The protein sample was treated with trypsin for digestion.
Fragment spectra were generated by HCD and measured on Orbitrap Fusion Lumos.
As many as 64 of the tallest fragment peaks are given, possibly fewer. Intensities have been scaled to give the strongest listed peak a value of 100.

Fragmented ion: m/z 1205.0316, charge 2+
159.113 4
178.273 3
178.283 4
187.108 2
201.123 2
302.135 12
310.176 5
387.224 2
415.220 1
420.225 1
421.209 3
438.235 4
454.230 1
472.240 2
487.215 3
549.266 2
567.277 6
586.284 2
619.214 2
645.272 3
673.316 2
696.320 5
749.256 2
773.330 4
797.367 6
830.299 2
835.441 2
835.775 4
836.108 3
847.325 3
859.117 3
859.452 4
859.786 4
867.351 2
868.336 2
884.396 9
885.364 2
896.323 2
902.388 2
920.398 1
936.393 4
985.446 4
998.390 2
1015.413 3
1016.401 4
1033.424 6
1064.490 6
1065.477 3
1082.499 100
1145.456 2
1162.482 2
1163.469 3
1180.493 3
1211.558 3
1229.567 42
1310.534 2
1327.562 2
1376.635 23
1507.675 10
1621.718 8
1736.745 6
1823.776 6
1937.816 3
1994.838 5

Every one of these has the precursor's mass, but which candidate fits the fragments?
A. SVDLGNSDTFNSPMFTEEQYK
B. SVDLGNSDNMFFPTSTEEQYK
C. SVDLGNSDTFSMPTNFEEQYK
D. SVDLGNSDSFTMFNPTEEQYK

B.

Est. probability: 0.99
Identified fragments: 159.11 = a2 | 187.11 = b2 | 302.14 = b3 | 310.18 = y2 | 387.22 = a4 | 415.22 = b4 | 420.23 = y3-18 | 421.21 = y3-17 | 438.24 = y3 | 454.23 = b5-18 | 472.24 = b5 | 549.27 = y4-18 | 567.28 = y4 | 586.28 = b6 | 645.27 = int PTSTEE | 673.32 = b7 | 696.32 = y5 | 797.37 = y6 | 884.40 = y7 | 885.36 = b9-17 | 902.39 = b9 | 985.45 = y8 | 1015.41 = b10-18 | 1016.40 = b10-17 | 1033.42 = b10 | 1064.49 = y9-18 | 1065.48 = y9-17 | 1082.50 = y9 | 1162.48 = b11-18 | 1163.47 = b11-17 | 1180.49 = b11 | 1211.56 = y10-18 | 1229.57 = y10 | 1310.53 = b12-17 | 1327.56 = b12 | 1376.64 = y11 | 1507.68 = y12 | 1621.72 = y13 | 1736.75 = y14 | 1823.78 = y15 | 1937.82 = y16 | 1994.84 = y17